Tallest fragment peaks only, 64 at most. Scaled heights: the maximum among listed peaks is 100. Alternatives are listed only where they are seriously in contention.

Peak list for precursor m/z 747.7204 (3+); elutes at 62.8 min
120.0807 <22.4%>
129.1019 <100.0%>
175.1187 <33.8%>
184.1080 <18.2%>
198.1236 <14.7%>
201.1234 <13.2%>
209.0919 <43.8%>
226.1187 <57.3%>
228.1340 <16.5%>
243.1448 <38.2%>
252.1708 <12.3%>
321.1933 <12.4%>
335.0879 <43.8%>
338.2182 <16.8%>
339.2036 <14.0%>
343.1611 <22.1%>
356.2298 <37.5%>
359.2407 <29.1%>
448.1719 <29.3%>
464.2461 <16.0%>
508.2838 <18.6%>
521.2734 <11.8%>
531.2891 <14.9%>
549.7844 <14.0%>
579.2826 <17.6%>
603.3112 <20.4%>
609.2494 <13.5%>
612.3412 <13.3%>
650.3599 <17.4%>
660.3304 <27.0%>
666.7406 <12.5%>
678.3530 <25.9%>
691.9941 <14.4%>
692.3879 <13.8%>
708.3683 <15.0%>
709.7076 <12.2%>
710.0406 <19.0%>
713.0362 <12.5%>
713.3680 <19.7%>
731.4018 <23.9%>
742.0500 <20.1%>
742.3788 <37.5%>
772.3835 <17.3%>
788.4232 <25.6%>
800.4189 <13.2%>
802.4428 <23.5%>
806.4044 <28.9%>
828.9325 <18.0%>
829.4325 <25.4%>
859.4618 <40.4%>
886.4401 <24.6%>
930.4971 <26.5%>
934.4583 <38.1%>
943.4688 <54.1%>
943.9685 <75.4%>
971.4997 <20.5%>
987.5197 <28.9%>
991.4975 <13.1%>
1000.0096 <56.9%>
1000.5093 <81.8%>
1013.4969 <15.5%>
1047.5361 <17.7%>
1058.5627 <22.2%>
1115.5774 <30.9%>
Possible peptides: {"NKLNDLEDALQQAKED[+57.0215]LAR": "likely", "NKLNDLEDALQQAKE[+57.0215]DLAR": "unlikely"}
The peaks do not settle the modification site.
Precursor neutral mass: 2240.139 Da
Interpreted peaks (best match):
120.0807 <22.4%> "?"
129.1019 <100.0%> "?"
175.1187 <33.8%> "y(1)"
184.1080 <18.2%> "?"
198.1236 <14.7%> "?"
201.1234 <13.2%> "?"
209.0919 <43.8%> "?"
226.1187 <57.3%> "b(2)-NH3"
228.1340 <16.5%> "internal LN"
243.1448 <38.2%> "b(2)"
252.1708 <12.3%> "?"
321.1933 <12.4%> "?"
335.0879 <43.8%> "?"
338.2182 <16.8%> "b(3)-H2O"
339.2036 <14.0%> "b(3)-NH3"
343.1611 <22.1%> "internal LND"
356.2298 <37.5%> "b(3)"
359.2407 <29.1%> "y(3)"
448.1719 <29.3%> "?"
464.2461 <16.0%> "?"
508.2838 <18.6%> "?"
521.2734 <11.8%> "?"
531.2891 <14.9%> "y(4)"
549.7844 <14.0%> "y(9)-NH3^2"
579.2826 <17.6%> "?"
603.3112 <20.4%> "?"
609.2494 <13.5%> "?"
612.3412 <13.3%> "?"
650.3599 <17.4%> "y(11)^2"
660.3304 <27.0%> "y(5)"
666.7406 <12.5%> "?"
678.3530 <25.9%> "?"
691.9941 <14.4%> "?"
692.3879 <13.8%> "?"
708.3683 <15.0%> "?"
709.7076 <12.2%> "y(18)^3"
710.0406 <19.0%> "y(18)^3 isotope"
713.0362 <12.5%> "?"
713.3680 <19.7%> "?"
731.4018 <23.9%> "?"
742.0500 <20.1%> "p-NH3^3"
742.3788 <37.5%> "p-NH3^3 isotope"
772.3835 <17.3%> "y(13)^2"
788.4232 <25.6%> "y(6)"
800.4189 <13.2%> "?"
802.4428 <23.5%> "?"
806.4044 <28.9%> "?"
828.9325 <18.0%> "y(14)^2"
829.4325 <25.4%> "y(14)^2 isotope"
859.4618 <40.4%> "y(7)"
886.4401 <24.6%> "y(15)^2"
930.4971 <26.5%> "?"
934.4583 <38.1%> "y(16)-H2O^2"
943.4688 <54.1%> "y(16)^2"
943.9685 <75.4%> "y(16)^2 isotope"
971.4997 <20.5%> "?"
987.5197 <28.9%> "y(8)"
991.4975 <13.1%> "y(17)-NH3^2"
1000.0096 <56.9%> "y(17)^2"
1000.5093 <81.8%> "y(17)^2 isotope"
1013.4969 <15.5%> "b(9)"
1047.5361 <17.7%> "?"
1058.5627 <22.2%> "?"
1115.5774 <30.9%> "y(9)"

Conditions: This sample is of Mus musculus origin. Conditions of this sample: material: keratinocytes; genotype: Cre-inducible TurboID-MAP3K1 transgenic. The proteins had been digested by trypsin. How were the spectra acquired? On Orbitrap Eclipse, using HCD.